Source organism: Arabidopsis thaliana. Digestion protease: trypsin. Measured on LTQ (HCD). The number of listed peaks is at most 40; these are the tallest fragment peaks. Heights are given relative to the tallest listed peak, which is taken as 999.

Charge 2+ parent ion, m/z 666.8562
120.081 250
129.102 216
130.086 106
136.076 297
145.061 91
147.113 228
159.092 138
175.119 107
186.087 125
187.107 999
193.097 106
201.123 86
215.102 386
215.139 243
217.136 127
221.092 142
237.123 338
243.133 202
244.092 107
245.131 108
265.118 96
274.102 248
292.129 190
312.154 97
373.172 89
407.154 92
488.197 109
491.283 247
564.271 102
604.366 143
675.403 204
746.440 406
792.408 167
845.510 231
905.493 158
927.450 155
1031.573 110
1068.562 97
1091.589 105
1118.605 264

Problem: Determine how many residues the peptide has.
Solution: 14 residues long.

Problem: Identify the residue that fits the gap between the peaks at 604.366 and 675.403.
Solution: The gap comes to 71.037. The residue that fits is alanine (A), residue mass 71.037.

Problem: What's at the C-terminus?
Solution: Lysine, symbol K.

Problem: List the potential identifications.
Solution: DVSGEVAAIGTSVK
Match probability: 99%

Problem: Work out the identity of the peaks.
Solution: {"y1": 147.113, "y5": 491.283, "y6": 604.366, "y7": 675.403, "y8": 746.440, "y9": 845.510, "y11": 1031.573, "y12": 1118.605, "b2": 215.102, "b5": 488.197, "y1-H2O": 129.102, "y1-NH3": 130.086, "a2": 187.107, "int. SG": 145.061, "int. SGE": 274.102, "int. VSGE": 373.172}

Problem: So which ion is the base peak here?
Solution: The ion a2 accounts for m/z 187.107: the first 2 residues (DV), charge 1+, minus CO.